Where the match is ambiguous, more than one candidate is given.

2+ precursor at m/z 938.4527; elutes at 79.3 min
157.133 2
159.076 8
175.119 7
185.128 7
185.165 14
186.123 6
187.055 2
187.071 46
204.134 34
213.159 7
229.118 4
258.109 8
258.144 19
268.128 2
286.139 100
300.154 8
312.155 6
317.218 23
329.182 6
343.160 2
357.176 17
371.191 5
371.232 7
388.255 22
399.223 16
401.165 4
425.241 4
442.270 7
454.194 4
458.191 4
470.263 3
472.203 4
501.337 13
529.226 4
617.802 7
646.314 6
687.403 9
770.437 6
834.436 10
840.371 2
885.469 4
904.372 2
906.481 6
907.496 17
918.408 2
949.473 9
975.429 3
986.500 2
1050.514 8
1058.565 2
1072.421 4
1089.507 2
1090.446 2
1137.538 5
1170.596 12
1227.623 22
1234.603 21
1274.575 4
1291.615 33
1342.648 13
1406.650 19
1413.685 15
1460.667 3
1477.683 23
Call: GEVIADGPSTDM[Oxidation]GELALGK
Est. probability: 99%
Alternative assignments: none found
Precursor error: -1.2 ppm; Explained intensity: 85%; Cleavages seen: 15 of 18; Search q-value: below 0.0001; Species: Ruegeria pomeroyi; Neutral mass: 1874.891 Da
Peak labels:
  286.14 b(3)
  187.07 b(2)
  204.13 y(2)
  1291.62 y(13)
  1477.68 y(15)
  317.22 y(3)
  388.26 y(4)
  1227.62 y(13)-CH4SO
  1234.60 y(12)
  258.14 a(3)
  1406.65 y(14)
  357.18 int. IADG
  399.22 b(4)
  1413.69 y(15)-CH4SO
  185.17 int. VI-CO
  501.34 y(5)
  1342.65 y(14)-CH4SO
  1170.60 y(12)-CH4SO
  834.44 y(8)
  687.40 y(7)
  949.47 y(9)
  300.15 int. IAD
  1050.51 y(10)
  159.08 a(2)
  617.80 y(12)++
  371.23 y(4)-NH3
  185.13 int. IA
  213.16 int. VI
  770.44 y(8)-CH4SO
  186.12 y(2)-H2O
  646.31 y(13)++
  371.19 int. GELA
  1137.54 y(11)
  401.17 int. PSTD
  229.12 int. EV
  885.47 y(9)-CH4SO
  470.26 b(5)
  1460.67 y(15)-NH3
  268.13 b(3)-H2O
  157.13 int. IA-CO
  343.16 int. GPST

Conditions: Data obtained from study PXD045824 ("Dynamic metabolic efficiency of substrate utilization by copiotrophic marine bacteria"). Species in the dataset: Alteromonas macleodii and Ruegeria pomeroyi DSS-3. The sample: strain: DSS-3; material: cells; medium: acetate. Protease used: trypsin. Analysis was carried out on Orbitrap Fusion.